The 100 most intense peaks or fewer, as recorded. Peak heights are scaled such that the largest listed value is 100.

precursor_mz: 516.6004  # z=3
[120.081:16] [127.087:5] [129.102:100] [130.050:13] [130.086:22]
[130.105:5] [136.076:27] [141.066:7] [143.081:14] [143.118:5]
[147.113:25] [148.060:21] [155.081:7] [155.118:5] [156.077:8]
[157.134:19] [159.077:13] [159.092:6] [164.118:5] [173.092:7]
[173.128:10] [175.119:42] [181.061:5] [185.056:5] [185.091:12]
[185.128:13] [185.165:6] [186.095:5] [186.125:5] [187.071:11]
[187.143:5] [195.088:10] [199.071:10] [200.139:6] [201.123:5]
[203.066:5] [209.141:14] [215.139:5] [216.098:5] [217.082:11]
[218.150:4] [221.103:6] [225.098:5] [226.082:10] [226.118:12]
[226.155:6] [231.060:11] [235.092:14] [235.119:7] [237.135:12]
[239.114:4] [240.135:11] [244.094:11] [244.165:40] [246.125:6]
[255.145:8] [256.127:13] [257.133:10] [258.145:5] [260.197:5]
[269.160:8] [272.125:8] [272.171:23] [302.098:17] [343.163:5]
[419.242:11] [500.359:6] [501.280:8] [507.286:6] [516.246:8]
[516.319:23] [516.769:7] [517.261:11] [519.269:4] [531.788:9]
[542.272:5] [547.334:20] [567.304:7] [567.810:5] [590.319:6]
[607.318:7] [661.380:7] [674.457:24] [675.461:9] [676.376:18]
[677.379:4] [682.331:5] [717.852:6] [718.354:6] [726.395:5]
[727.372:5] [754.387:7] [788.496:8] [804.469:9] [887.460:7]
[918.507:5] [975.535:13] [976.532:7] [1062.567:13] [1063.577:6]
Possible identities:
  IADDASGNKEKFPR: confident
Formula: C66H106N20O23
Cleavages seen: 12 of 13
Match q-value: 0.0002
Residues the ladder does not order: none
Peak labels:
m/z 120.081: Imm-F
m/z 157.134: a2
m/z 175.119: y1
m/z 185.128: b2
m/z 216.098: int. ASG
m/z 255.145: y2-NH3
m/z 272.171: y2
m/z 302.098: int. ADD
m/z 419.242: y3
m/z 531.788: y9 2+
m/z 547.334: y4
m/z 567.304: y10 2+
m/z 567.810: y10 2+ isotope
m/z 676.376: y5
m/z 677.379: y5 isotope
m/z 682.331: y12 2+
m/z 717.852: y13 2+
m/z 718.354: y13 2+ isotope
m/z 804.469: y6
m/z 918.507: y7
m/z 975.535: y8
m/z 976.532: y8 isotope
m/z 1062.567: y9
m/z 1063.577: y9 isotope

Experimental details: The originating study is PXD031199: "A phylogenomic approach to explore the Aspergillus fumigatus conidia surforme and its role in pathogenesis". Protein digestion was performed with trypsin. Recorded on Q Exactive HF.